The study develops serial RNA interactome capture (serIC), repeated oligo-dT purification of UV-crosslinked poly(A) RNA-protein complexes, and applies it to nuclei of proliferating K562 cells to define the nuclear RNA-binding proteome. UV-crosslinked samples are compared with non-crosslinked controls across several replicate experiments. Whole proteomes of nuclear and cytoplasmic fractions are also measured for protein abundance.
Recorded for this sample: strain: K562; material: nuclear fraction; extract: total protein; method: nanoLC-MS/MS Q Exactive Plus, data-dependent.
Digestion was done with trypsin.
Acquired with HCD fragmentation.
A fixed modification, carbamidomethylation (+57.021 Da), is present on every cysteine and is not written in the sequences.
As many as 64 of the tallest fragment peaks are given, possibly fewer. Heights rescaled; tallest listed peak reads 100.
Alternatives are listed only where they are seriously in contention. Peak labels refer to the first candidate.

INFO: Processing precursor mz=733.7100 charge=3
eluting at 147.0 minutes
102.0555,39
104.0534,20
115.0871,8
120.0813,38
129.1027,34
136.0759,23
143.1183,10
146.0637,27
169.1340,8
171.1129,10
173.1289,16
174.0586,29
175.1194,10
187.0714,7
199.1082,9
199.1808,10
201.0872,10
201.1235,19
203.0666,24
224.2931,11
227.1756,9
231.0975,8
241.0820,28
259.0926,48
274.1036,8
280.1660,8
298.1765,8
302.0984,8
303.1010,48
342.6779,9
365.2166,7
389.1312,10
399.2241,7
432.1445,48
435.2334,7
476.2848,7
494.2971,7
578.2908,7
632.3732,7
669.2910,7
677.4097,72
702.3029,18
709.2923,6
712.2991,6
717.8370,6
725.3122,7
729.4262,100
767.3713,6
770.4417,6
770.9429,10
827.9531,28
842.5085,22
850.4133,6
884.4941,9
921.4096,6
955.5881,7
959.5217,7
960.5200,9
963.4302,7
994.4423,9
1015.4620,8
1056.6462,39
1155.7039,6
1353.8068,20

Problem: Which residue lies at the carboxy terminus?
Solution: Lysine (K)

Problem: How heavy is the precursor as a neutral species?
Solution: M = (m/z − 1.00728) × 3 = 2198.108 Da.

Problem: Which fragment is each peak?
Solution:
476.2848	y4
632.3732	y6
729.4262	y7
365.2166	y7 2+
842.5085	y8
955.5881	y9
1056.6462	y10
1155.7039	y11
1353.8068	y13
677.4097	y13 2+
770.4417	y15 2+
827.9531	y16 2+
884.4941	y17 2+
174.0586	b1
303.1010	b2
432.1445	b3
129.1027	y1-H2O
146.0637	a1
171.1129	internal-PT-CO
173.1289	internal-TV-CO
187.0714	internal-GE
199.1082	internal-PT
199.1808	internal-LI-CO
201.1235	internal-TV
227.1756	internal-LI
231.0975	internal-EE-CO
241.0820	internal-EE-H2O
259.0926	internal-EE
280.1660	internal-PTV-H2O
298.1765	internal-PTV
302.0984	internal-DGE
399.2241	internal-PTVT
102.0555	imm. E
104.0534	imm. M
770.9429	y15 2+ isotope

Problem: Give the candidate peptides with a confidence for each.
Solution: [+42.0106]-MEELDGEPTVTLIPGVNSKK - 99%

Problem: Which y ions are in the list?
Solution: y4, y6, y7, y8, y9, y10, y11, y13, y15, y16 and y17.

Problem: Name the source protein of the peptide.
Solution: Nuclear pore complex protein Nup85 (NUP85, Q9BW27), residues 1 to 20.